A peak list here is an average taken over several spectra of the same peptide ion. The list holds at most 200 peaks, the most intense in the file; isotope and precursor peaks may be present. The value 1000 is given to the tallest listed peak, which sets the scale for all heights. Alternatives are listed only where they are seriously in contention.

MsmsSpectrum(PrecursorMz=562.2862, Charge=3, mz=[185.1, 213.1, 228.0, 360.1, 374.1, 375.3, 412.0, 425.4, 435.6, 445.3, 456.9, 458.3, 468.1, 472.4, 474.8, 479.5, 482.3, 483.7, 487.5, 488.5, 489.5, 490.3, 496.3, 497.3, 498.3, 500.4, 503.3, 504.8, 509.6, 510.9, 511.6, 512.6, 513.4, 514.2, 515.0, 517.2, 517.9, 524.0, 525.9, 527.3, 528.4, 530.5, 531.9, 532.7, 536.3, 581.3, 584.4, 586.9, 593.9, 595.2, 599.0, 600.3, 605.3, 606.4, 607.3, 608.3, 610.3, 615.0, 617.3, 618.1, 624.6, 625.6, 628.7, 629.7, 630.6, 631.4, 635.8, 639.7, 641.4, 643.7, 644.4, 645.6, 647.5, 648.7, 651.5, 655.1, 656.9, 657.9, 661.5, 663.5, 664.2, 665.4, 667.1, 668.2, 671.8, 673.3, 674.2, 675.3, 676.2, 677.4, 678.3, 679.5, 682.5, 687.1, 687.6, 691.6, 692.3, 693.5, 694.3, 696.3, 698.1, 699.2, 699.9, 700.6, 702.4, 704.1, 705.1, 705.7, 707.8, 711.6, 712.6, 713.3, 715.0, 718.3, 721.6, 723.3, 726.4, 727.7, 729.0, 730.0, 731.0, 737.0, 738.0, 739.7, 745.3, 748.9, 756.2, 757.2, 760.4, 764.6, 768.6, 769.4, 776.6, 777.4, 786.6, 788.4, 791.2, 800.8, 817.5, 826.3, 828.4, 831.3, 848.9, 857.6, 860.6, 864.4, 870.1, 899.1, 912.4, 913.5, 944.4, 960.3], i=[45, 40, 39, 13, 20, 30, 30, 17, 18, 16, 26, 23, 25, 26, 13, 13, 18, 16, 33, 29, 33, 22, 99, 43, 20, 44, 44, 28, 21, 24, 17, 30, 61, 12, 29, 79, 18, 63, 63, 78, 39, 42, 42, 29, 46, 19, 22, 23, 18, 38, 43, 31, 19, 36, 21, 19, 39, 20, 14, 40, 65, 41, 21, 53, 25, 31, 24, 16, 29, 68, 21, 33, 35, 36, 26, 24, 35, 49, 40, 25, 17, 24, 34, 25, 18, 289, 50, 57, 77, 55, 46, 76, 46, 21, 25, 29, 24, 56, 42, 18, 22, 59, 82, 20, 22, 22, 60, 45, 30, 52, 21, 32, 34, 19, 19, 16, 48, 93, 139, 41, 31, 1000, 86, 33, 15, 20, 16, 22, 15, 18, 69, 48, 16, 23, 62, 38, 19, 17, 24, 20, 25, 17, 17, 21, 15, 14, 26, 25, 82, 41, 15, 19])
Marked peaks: 737.0 [y12(2+)], 496.3 [y4], 912.4 [y7], 726.4 [y6], 497.3 [y4 iso1], 913.5 [y7 iso1], 213.1 [b2]
Possible identities:
  LVDANFIWTEPHSR (99%)
Modifications: none
Molecular formula: C77H113N21O22
Share of listed intensity explained: 21%
Protein match: 60S ribosomal export protein nmd3 (nmd3, Q09817)
Order taken from the database: L1-V2, D3-I7, T9-E10, P11-R14

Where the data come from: This one is from Schizosaccharomyces pombe. The technique used to fragment the peptides was CID. Expect fragment mass errors of up to 0.5 m/z.